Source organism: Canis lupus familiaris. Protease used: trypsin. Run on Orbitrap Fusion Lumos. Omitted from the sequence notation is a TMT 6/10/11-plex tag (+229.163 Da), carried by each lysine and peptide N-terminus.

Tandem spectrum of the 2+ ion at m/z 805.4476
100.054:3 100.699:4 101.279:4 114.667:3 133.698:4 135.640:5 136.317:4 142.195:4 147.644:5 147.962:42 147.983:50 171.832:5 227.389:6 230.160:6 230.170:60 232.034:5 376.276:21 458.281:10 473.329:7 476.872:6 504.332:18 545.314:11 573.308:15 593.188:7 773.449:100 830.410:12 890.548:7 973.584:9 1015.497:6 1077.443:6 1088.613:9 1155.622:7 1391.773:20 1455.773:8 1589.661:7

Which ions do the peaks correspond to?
{"376.276": "y1 +K", "504.332": "y2 +Q", "890.548": "y6", "458.281": "b2 +LD", "573.308": "b3 +D", "973.584": "y7-64", "1088.613": "y8-64", "830.410": "b6-64", "545.314": "a3", "773.449": "p-64^2", "230.170": "whole tag"}

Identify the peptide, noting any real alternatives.
LDDM(+15.99)SSLVQK [high, 99%]

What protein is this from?
Nuclear RNA export factor 1 (NXF1, A0A8I3N527), residues 292 to 301.